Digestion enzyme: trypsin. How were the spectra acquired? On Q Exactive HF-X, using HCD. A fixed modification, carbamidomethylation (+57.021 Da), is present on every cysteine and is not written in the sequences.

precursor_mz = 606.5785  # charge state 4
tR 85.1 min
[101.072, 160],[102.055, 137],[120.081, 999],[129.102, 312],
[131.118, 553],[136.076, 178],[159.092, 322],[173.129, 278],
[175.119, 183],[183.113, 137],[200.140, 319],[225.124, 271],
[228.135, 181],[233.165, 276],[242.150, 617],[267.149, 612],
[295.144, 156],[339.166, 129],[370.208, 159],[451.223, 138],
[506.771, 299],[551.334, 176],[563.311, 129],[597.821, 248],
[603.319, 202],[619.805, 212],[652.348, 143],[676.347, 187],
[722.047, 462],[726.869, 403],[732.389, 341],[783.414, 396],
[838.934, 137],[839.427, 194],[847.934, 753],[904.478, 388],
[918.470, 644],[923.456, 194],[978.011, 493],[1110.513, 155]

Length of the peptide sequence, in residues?
The peptide is 19 residues long.

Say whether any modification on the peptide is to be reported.
No modifications to list.

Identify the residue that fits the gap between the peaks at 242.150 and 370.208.
The observed gap, 128.058, agrees with the residue mass of glutamine (Q), 128.059.

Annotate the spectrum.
{"101.072": "Imm-Q", "102.055": "Imm-E", "120.081": "Imm-F", "136.076": "Imm-Y", "175.119": "y1", "200.140": "internal QV-CO", "225.124": "b2-NH3", "228.135": "internal QV", "242.150": "b2", "370.208": "b3", "603.319": "y14+++", "619.805": "y9++", "652.348": "y15+++", "676.347": "y10++", "726.869": "y11++", "783.414": "y12++", "838.934": "y13-H2O++", "839.427": "y13-NH3++", "847.934": "y13++", "904.478": "y14++", "978.011": "y15++", "1110.513": "y8"}

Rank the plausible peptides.
LQQVFIELTLKEEQEEYKR [near certain, 99%]

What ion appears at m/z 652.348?
That peak, m/z 652.348, is y15+++: the last 15 residues (FIELTLKEEQEEYKR), charge 3+.

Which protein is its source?
Unconventional myosin-Ia (Myo1a, O88329), residues 404 to 422.

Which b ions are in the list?
b2 and b3.

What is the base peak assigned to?
The ion Imm-F accounts for m/z 120.081: the immonium ion of phenylalanine.